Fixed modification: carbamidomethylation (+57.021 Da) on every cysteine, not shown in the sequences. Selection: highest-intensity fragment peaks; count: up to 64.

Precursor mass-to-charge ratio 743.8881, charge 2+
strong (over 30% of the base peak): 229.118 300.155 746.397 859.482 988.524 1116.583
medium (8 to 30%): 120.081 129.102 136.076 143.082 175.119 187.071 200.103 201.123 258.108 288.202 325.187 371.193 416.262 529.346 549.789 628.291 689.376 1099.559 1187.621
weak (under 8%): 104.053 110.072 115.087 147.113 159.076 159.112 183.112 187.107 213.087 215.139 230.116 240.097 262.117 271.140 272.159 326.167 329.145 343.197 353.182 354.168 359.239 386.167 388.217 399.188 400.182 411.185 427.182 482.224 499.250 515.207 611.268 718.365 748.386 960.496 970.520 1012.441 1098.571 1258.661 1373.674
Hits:
  LDAAQELGCLGALR	very high
Modified residues: only the fixed ones
Chemical formula: C62H107N19O21S
Calculated monoisotopic mass: 1485.7610 Da
Error: +0.5 ppm
Intensity explained: 84%
Backbone bonds with an ion: 13 of 13
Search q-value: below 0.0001
From protein: Polyketide synthase type I (MXAN_4298, Q1D4F0)
Protein positions: 1330-1343
Measured neutral mass: 1485.762 Da
Stretches of unproven order: none
Matched peaks: internal-AA-CO (115.087), internal-AA (143.082), internal-DA-CO (159.076), y1+ (175.119), internal-DA (187.071), internal-AQ (200.103), a2+ (201.123), b2+ (229.118), internal-QE-CO (230.116), internal-QE-H2O (240.097), internal-QE (258.108), internal-AAQ (271.140), a3+ (272.159), y2+ (288.202), b3+ (300.155), internal-AQE (329.145), a4+ (343.197), b4-H2O+ (353.182), y3+ (359.239), b4+ (371.193), internal-DAAQ (386.167), internal-AAQE (400.182), y4+ (416.262), b5-NH3+ (482.224), b5+ (499.250), y5+ (529.346), y10-H2O++ (549.789), b6-NH3+ (611.268), b6+ (628.291), y6+ (689.376), y7+ (746.397), y8+ (859.482), y9-H2O+ (970.520), y9+ (988.524), y10-H2O+ (1098.571), y10-NH3+ (1099.559), y10+ (1116.583), y11+ (1187.621), y12+ (1258.661), y13+ (1373.674)

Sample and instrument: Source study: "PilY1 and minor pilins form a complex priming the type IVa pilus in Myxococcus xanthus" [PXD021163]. The origin of the sample is Myxococcus xanthus DK 1622. The sample: strain: DK1622 derivative. The proteins underwent trypsin digestion. MS/MS acquired on Q Exactive.